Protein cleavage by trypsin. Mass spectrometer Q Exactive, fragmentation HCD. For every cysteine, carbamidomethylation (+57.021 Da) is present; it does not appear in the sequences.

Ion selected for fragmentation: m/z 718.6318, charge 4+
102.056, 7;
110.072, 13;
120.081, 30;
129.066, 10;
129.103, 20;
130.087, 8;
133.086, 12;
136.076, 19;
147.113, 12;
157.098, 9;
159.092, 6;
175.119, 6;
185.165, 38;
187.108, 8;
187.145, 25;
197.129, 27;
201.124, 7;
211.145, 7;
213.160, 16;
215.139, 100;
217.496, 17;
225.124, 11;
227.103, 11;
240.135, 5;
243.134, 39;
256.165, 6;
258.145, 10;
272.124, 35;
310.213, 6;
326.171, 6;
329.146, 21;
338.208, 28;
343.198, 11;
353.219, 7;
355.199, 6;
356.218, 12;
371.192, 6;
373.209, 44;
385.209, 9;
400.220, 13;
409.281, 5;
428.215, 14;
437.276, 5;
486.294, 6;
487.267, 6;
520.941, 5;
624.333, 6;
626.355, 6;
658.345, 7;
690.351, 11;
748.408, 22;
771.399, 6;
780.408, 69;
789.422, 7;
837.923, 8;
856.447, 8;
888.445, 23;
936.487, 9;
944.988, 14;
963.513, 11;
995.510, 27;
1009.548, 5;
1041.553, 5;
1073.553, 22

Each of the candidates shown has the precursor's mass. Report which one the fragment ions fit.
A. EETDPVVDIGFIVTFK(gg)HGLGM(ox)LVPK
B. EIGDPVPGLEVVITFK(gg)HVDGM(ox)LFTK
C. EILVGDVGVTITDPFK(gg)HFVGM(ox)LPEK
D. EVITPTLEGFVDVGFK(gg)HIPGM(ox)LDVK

C, EILVGDVGVTITDPFK(gg)HFVGM(ox)LPEK.

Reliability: confident, 99%
Ions assigned: a1 (102.056); immonium H (110.072); immonium F (120.081); y1-H2O (129.103); y1-NH3 (130.087); y1 (147.113); int. VG (157.098); int. LV-CO (185.165); y3++ (187.108); int. VT (201.124); int. LP (211.145); int. LV (213.160); a2 (215.139); b2-H2O (225.124); int. PE (227.103); b2 (243.134); int. VGV (256.165); y2-H2O (258.145); int. VGD (272.124); int. GDVG (329.146); b3-H2O (338.208); y3-H2O (355.199); b3 (356.218); int. VGDV (371.192); y3 (373.209); int. LVGD (385.209); b4-H2O (437.276); y4 (486.294); int. PFK(gg) (487.267); y6-CH4SO (626.355); y10++ (658.345); y6 (690.351); y12-CH4SO++ (748.408); int. PFK(gg)HF (771.399); y12++ (780.408); y7 (789.422); y13++ (837.923); y14-CH4SO++ (856.447); y14++ (888.445); y8 (936.487); y15++ (944.988); y16-CH4SO++ (963.513); y16++ (995.510); y9-CH4SO (1009.548); y9 (1073.553)